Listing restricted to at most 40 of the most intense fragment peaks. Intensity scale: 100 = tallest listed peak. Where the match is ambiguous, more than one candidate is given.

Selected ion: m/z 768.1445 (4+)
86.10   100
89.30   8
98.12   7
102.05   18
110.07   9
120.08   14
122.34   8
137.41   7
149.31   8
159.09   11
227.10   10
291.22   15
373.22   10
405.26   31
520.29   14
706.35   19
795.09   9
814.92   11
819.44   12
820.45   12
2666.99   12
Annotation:
291.22 y1 +K[iTRAQ4plex]
405.26 y2 +N
373.22 b2 +[iTRAQ4plex]-DL
520.29 b3 +F
706.35 b5 +EG
819.44 b6 +L
86.10 imm L/I
102.05 imm E
110.07 imm H
120.08 imm F
159.09 imm W
Best hit: [iTRAQ4plex]-DLFEGLLVSDLDGHPAPGVAESWDNK[iTRAQ4plex]
Est. probability: 60%
Observed mass: 3068.549 Da

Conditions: Enzyme: trypsin.